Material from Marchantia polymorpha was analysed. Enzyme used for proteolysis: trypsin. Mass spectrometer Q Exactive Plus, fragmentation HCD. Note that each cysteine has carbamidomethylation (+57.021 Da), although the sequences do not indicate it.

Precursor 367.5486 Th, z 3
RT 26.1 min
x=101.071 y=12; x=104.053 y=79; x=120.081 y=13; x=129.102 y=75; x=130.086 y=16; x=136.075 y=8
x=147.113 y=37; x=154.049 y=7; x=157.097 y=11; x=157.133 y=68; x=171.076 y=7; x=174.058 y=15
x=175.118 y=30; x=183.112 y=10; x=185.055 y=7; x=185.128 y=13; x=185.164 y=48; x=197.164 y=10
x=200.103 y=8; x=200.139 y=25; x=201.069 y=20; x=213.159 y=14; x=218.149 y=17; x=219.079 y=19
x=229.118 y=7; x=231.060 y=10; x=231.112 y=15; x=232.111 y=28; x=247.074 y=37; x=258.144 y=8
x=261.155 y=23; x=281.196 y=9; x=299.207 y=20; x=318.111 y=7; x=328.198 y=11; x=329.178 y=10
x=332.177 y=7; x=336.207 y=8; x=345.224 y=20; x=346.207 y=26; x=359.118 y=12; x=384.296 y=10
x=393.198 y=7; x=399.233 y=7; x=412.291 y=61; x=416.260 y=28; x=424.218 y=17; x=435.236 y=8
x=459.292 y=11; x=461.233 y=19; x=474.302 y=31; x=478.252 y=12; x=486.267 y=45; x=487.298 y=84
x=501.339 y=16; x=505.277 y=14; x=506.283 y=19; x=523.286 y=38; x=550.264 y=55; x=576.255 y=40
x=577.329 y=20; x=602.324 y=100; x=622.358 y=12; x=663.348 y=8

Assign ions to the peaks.
101.07	immonium Q
129.10	y1-H2O
130.09	y1-NH3
147.11	y1
183.11	b2-NH3
200.14	b2
218.15	y2
281.20	b3-H2O
299.21	b3
328.20	y3-H2O
329.18	y3-NH3
346.21	y3
359.12	internal DDQ
384.30	a4
412.29	b4
461.23	y4
478.25	y9-NH3(2+)
576.26	y5

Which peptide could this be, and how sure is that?
KAVLLDDQAK (high, 99%)

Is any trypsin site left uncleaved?
1, C-terminal to K1.

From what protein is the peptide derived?
Endopeptidase Clp (AXG93_1793s1010, A0A176WHW8), residues 1266 to 1275; it is shared, with other genes numbering 1.